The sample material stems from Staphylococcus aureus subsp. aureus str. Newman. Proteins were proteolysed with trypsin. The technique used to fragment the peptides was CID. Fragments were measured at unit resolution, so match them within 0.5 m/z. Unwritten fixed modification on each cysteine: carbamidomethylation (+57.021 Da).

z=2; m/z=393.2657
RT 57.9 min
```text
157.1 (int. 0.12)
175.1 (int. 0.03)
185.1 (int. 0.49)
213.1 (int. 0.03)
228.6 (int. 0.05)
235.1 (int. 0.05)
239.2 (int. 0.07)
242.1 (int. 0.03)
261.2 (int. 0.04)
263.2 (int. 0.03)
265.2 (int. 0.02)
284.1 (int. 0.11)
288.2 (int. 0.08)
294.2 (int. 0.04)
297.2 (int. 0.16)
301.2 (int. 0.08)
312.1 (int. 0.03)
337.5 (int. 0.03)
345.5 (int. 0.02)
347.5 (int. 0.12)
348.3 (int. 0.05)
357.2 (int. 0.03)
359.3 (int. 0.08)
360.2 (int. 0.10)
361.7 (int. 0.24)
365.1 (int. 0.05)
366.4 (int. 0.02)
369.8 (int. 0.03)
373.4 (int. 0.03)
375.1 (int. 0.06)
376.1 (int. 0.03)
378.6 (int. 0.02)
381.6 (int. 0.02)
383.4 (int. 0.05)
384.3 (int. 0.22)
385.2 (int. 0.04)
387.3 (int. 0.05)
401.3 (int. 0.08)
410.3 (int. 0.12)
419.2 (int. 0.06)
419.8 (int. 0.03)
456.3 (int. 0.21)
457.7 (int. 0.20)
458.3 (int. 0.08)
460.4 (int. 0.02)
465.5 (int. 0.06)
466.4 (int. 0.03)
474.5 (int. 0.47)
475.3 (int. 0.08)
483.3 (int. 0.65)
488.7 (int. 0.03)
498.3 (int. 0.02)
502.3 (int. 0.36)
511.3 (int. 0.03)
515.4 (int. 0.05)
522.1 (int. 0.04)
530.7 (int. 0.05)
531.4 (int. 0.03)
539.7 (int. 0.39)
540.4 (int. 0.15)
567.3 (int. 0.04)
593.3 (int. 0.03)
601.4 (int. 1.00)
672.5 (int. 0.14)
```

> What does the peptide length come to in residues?
It has 7 residues.

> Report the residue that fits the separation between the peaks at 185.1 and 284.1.
The residue matching the gap of 99.0 is valine (V), residue mass 99.1.

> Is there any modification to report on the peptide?
No, none to report.

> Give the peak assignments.
a2+ or y1-H2O+ 157.1; y1+ 175.1; b2+ 185.1; b3+ 284.1; y2+ 288.2; y3+ 401.3; b5+ 498.3; y4+ 502.3; y5+ 601.4; y6+ 672.5

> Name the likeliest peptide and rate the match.
IAVTLIR
Confidence in the match: near certain

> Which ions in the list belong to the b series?
b2, b3 and b5.

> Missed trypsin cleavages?
None present.

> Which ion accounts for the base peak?
Assignment for m/z 601.4: y5+, i.e. the last 5 residues (VTLIR), charge 1+.

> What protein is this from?
Uncharacterized protein (NWMN_0660, A0A0H3K7F8), residues 118 to 124.